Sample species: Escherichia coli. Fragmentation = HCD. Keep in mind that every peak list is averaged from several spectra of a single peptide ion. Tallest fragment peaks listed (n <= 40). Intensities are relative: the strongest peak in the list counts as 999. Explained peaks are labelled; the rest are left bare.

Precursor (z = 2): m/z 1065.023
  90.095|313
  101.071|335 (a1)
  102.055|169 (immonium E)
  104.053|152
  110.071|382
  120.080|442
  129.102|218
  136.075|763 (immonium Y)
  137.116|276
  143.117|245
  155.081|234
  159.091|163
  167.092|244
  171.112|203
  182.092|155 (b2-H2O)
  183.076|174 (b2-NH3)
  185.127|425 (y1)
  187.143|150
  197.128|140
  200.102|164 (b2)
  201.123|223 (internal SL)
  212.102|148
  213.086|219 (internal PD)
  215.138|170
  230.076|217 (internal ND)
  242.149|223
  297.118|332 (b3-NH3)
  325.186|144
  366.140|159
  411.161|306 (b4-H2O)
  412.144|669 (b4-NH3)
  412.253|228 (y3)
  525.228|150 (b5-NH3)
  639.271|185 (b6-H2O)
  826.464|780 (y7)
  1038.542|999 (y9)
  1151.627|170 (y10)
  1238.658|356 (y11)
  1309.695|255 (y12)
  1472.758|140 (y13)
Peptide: QANDLDYASLPDSVVEQVR[+10.0083]
Probability: 99%
Competing matches: none close
Explained intensity: 65% | Bond coverage: 9 of 18 | From protein: Phosphate-binding protein PstS (pstS, P0AG82) | Location: 312-330